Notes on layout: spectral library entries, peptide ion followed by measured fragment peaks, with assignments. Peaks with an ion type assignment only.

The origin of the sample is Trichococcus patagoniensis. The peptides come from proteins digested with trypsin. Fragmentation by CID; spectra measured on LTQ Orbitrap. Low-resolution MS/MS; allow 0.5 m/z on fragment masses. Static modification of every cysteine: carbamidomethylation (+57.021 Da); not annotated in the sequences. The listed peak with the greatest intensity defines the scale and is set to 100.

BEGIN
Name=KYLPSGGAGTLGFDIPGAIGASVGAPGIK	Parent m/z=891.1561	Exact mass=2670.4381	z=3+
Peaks
485.21  38 = y5
542.72  8 = b12-H2O^2+
628.34  18 = b6-H2O
739.39  32 = b15^2+
813.82  14 = y18^2+
949.91  87 = y21^2+
972.99  10 = b21^2+
1045.41  23 = b11
1084.61  45 = b12-H2O
1094.13  100 = b24^2+
1129.32  85 = b25^2+
1134.05  50 = y26^2+
1169.27  59 = b26-H2O^2+
1263.35  19 = b28^2+ or y28-H2O^2+
1815.99  10 = b19
END
Confidence: 98%

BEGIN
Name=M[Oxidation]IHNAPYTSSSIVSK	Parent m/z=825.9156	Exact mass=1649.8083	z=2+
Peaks
333.15  4 = y3
511.81  11 = b4
554.99  8 = a5
583.17  31 = b5
584.08  8 = b5 iso1
696.04  58 = y13^2+
707.16  7 = y7
808.24  28 = y8
809.35  3 = y8 iso1
816.72  24 = prec-H2O^2+
1050.34  8 = y10-H2O
1068.30  100 = y10
1101.22  3 = b10-NH3
1139.33  33 = y11
1140.49  24 = y11 iso1
1187.28  7 = b11-H2O
1253.36  34 = y12
1254.36  18 = y12 iso1
1300.31  6 = b12-H2O
1318.46  11 = b12
1319.46  6 = b12 iso1
1417.27  18 = b13
1487.52  3 = b14-NH3
1504.34  4 = b14
1505.23  3 = b14 iso1
END
Confidence: 99%